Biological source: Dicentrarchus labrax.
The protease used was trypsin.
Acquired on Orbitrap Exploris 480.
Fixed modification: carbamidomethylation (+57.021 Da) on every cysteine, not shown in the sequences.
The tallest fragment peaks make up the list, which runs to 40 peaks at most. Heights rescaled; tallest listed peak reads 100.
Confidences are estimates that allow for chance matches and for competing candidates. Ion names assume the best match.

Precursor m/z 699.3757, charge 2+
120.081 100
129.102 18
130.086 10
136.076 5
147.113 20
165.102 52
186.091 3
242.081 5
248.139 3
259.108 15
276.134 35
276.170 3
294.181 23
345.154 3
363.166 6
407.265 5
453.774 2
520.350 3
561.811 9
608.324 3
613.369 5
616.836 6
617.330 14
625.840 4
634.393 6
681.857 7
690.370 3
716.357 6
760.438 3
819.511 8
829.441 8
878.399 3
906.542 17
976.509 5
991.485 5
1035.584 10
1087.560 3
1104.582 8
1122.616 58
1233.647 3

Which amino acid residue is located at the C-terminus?
Residue: lysine (K).

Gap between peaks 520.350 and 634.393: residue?
Observed difference: 114.043. Matching residue: asparagine (N). Residue mass: 114.043.

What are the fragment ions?
147.113 → y1 +K
294.181 → y2 +F
407.265 → y3 +L
520.350 → y4 +L
634.393 → y5 +N
819.511 → y7 +GK
906.542 → y8 +S
453.774 → y8^2+
1035.584 → y9 +E
1122.616 → y10 +S
561.811 → y10^2+
625.840 → y11^2+ +Q
276.134 → b2 +FQ
363.166 → b3 +S
878.399 → b8
991.485 → b9 +L
129.102 → y1-H2O
130.086 → y1-NH3
276.170 → y2-H2O
616.836 → y11-H2O^2+
617.330 → y11-NH3^2+
259.108 → b2-NH3
345.154 → b3-H2O
248.139 → a2
690.370 → p-H2O^2+
120.081 → imm F

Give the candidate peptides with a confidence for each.
FQSESGKNLLFK 0.99